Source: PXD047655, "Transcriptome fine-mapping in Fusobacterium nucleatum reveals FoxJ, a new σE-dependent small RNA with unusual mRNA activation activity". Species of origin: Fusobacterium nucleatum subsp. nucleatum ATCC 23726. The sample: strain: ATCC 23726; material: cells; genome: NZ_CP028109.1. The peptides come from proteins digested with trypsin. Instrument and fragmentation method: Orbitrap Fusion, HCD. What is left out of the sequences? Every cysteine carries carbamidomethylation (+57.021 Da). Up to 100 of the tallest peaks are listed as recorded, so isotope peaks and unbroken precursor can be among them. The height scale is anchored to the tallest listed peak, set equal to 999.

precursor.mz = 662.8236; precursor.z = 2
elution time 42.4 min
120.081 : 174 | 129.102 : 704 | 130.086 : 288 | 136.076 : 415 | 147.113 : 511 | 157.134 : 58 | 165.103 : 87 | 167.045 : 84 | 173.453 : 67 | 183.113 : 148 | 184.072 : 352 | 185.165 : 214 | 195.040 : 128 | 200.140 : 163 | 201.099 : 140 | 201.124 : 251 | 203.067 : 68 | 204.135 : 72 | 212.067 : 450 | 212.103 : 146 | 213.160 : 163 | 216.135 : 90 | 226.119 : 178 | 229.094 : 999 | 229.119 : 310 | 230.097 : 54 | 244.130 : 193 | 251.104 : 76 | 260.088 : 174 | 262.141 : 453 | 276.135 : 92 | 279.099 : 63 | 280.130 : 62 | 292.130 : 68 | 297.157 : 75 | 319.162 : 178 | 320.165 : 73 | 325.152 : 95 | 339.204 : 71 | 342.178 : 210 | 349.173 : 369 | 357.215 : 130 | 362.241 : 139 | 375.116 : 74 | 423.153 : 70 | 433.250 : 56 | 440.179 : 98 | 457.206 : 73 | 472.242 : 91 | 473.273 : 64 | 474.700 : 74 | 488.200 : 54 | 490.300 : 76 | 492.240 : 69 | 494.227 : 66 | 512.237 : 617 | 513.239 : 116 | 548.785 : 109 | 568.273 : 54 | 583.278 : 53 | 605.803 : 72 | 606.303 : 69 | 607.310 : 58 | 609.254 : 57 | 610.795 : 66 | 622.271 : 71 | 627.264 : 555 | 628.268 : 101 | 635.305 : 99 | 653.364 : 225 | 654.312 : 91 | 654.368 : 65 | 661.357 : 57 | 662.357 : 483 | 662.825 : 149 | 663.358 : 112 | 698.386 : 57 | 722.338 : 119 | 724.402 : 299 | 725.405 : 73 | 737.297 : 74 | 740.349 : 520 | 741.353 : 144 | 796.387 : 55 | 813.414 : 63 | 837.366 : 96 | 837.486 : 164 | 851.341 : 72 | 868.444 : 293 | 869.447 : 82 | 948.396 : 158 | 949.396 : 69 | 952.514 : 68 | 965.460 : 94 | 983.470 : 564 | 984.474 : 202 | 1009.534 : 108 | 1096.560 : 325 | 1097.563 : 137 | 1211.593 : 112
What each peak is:
- 147.11: y1 +K
- 262.14: y2 +D
- 349.17: y3 +S
- 512.24: y4 +Y
- 627.26: y5 +D
- 740.35: y6 +I
- 868.44: y7 +K
- 983.47: y8 +D
- 492.24: y8^2
- 1096.56: y9 +I
- 548.79: y9^2
- 605.80: y10^2 +N
- 229.09: b2 +NN
- 342.18: b3 +I
- 457.21: b4 +D
- 698.39: b6 +KI
- 813.41: b7 +D
- 129.10: y1-H2O
- 130.09: y1-NH3
- 244.13: y2-H2O
- 494.23: y4-H2O
- 609.25: y5-H2O
- 722.34: y6-H2O
- 965.46: y8-H2O
- 212.07: b2-NH3
- 325.15: b3-NH3
- 440.18: b4-NH3
- 568.27: b5-NH3
- 796.39: b7-NH3
- 201.10: a2
- 654.31: parent-NH3^2
- 662.83: parent^2
- 201.12: ID-CO internal
- 203.07: SD internal
- 229.12: ID internal
- 251.10: YS internal
- 279.10: DY internal
- 357.22: IDK internal
- 472.24: DKID internal
- 136.08: imm Y
- 230.10: b2+i
- 513.24: y4+i
- 606.30: y10^2+i
- 628.27: y5+i
- 741.35: y6+i
- 869.45: y7+i
- 984.47: y8+i
- 1097.56: y9+i
Likeliest peptide: NNIDKIDYSDK
Est. probability: 99%
PTMs: none; Formula: C56H89N15O22; From protein: ParB/Sulfiredoxin domain-containing protein (HMPREF0397_1791, D5RF06); Position in protein: 61-71; Species: Fusobacterium nucleatum; Measured neutral mass: 1323.633 Da; Stretches of unproven order: none
Probably mixed in: VLYPNDSTDDGK/2 at m/z 662.31, with y2 204.14, b2 213.16, y3 319.16, y6 622.27, y7 737.30, y8 851.34, y9 948.40